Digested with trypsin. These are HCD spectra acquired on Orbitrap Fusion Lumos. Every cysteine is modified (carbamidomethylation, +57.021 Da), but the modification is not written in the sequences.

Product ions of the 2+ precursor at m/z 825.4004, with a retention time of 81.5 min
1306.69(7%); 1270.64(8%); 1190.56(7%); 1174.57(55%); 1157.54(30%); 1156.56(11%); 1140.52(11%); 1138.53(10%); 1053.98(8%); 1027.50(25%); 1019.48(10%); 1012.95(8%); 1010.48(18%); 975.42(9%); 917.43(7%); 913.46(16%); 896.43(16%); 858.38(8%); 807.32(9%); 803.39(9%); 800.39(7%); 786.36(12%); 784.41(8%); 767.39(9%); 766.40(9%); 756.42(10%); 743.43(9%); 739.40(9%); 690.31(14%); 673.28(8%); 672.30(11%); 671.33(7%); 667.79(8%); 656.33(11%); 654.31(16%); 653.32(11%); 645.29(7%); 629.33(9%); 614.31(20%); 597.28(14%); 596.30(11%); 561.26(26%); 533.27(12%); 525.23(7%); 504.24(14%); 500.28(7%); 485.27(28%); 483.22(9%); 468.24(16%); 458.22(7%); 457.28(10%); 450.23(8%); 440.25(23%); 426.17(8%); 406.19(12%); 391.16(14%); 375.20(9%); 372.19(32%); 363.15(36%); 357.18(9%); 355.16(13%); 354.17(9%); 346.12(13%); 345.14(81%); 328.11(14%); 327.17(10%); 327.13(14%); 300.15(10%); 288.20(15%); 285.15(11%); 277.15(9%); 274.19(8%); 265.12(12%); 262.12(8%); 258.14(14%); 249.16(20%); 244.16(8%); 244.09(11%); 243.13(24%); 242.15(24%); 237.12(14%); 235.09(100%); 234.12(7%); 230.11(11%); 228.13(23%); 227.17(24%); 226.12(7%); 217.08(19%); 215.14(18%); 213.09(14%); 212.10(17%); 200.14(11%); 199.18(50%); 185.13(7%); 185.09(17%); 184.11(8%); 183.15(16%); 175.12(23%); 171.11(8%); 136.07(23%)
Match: SGLNLEGLENFIQTD [0.99]
Modified residues: none
Elemental formula: C71H112N18O27
Precursor mass error: -5.0 ppm
Share of listed intensity explained: 59%
Bonds covered: 11 of 14
Precursor neutral mass: 1648.786 Da
Peptide ends: one end was not made by the enzyme
Ions assigned:
- int(GL), 171.11
- int(LN-CO), 200.14
- int(QT-H2O), 212.10
- int(LE-CO), 215.14
- y2-H2O, 217.08
- int(LN), 228.13
- int(QT), 230.11
- int(NF-CO), 234.12
- y2, 235.09
- int(IQ), 242.15
- int(LE), 243.13
- int(EN), 244.09
- b3, 258.14
- int(NF), 262.12
- int(GLN), 285.15
- int(LEG), 300.15
- y3-H2O, 345.14
- y3-NH3, 346.12
- b4-H2O, 354.17
- b4-NH3, 355.16
- int(NLE), 357.18
- y3, 363.15
- b4, 372.19
- int(NFI), 375.20
- int(ENF), 391.16
- a5, 457.28
- y4-H2O, 458.22
- b5-NH3, 468.24
- b5, 485.27
- int(LENF), 504.24
- b6-H2O, 596.30
- b6-NH3, 597.28
- b6, 614.31
- b7-H2O, 653.32
- b7-NH3, 654.31
- b7, 671.33
- a8, 756.42
- b8-H2O, 766.40
- b8-NH3, 767.39
- b8, 784.41
- b9-NH3, 896.43
- b9, 913.46
- b10-NH3, 1010.48
- b10, 1027.50
- b11-H2O, 1156.56
- b11-NH3, 1157.54
- b11, 1174.57
- b12-NH3, 1270.64